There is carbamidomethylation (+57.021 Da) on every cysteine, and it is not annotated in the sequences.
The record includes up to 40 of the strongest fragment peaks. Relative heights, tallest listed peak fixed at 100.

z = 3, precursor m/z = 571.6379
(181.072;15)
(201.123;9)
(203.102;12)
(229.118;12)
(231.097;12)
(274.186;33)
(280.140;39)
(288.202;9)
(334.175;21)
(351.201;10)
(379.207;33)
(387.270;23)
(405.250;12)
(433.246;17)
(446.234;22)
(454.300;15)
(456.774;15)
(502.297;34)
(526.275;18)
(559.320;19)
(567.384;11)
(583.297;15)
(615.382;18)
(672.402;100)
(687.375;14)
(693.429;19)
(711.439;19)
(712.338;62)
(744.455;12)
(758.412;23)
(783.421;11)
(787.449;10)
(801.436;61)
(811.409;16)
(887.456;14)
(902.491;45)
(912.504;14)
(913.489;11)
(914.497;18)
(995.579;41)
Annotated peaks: {"y2": 288.202, "y3": 387.270, "y4": 502.297, "y5": 615.382, "y6": 672.402, "y8": 902.491, "b1": 181.072, "b2": 280.140, "b3": 379.207, "b4": 526.275, "b5": 583.297, "b6": 712.338, "b7": 811.409, "internal-VT": 201.123, "internal-TE-CO": 203.102, "internal-EV": 229.118, "internal-TE": 231.097}
Interpretation: [Carbamyl]-HVVFGEVTEGLDVLR, 0.99
Mods: carbamylation on the N-terminus; Calculated mass: 1711.8893 Da; Error: +1.5 ppm; Bond coverage: 12 of 14; Protein match: Peptidyl-prolyl cis-trans isomerase E (PPIE, Q9UNP9); Residues: 262-276; Taxon: Homo sapiens; Neutral mass: 1711.892 Da; Order not fixed by the main ion series: T8-E9, L14-R15

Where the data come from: In terms of species, the sample is from Homo sapiens. Conditions of this sample: strain: BT-474; material: cultured breast cancer cells; extract: full proteome, hydrophilic strong anion exchange fractionation; fraction: 15. Proteolysis: trypsin. The experiment used HCD for fragmentation.